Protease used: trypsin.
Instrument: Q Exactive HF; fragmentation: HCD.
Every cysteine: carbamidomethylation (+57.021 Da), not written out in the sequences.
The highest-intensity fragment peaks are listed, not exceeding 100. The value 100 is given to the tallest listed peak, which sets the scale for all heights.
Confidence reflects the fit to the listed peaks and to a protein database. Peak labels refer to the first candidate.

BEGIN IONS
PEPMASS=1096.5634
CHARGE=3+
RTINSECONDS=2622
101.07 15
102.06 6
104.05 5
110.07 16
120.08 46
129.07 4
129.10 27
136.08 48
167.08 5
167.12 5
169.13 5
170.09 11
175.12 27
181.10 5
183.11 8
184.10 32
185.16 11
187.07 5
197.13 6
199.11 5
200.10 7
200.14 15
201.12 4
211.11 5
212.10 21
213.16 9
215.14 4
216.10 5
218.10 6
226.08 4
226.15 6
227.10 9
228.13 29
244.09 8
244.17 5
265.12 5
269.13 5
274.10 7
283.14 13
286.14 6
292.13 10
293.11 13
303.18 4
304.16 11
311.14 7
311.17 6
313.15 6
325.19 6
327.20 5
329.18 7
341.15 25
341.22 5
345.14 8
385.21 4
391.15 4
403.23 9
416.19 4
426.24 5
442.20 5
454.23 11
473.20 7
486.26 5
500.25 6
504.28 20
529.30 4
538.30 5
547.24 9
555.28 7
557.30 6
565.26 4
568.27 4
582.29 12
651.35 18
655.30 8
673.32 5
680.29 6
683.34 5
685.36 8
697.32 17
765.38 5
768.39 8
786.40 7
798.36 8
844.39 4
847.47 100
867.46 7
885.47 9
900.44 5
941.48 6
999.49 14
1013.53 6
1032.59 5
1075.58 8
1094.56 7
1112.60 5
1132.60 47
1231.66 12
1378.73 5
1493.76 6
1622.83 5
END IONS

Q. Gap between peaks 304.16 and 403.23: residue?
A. They sit 99.07 apart, and that matches valine (V) (residue mass 99.07).

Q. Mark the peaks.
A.
m/z 175.12: y1+ +R
m/z 304.16: y2+ +E
m/z 403.23: y3+ +V
m/z 504.28: y4+ +T
m/z 651.35: y5+ +F
m/z 847.47: y7+ +PV
m/z 1075.58: y8+ +K(succ)
m/z 1132.60: y9+ +G
m/z 1231.66: y10+ +V
m/z 1378.73: y11+ +F
m/z 1493.76: y12+ +D
m/z 213.16: b2+ +IV
m/z 486.26: b5+ +SGE
m/z 557.30: b6+ +A
m/z 685.36: b7+ +Q
m/z 786.40: b8+ +T
m/z 885.47: b9+ +V
m/z 1013.53: b10+ +Q
m/z 1112.60: b11+ +V
m/z 768.39: b8-H2O+
m/z 867.46: b9-H2O+
m/z 185.16: a2+
m/z 529.30: a6+
m/z 274.10: int SGE
m/z 311.17: int QTV-H2O
m/z 327.20: int VQV
m/z 329.18: int QTV
m/z 341.15: int PEN
m/z 345.14: int SGEA
m/z 385.21: int VGK(succ)
m/z 426.24: int QVTP
m/z 442.20: int TPEN
m/z 454.23: int PENL
m/z 582.29: int PENLQ
m/z 697.32: int PENLQD
m/z 101.07: Imm-Q
m/z 102.06: Imm-E
m/z 120.08: Imm-F

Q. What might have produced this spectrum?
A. IVSGEAQTVQVTPENLQDFVGK(succ)PVFTVER, probability 0.99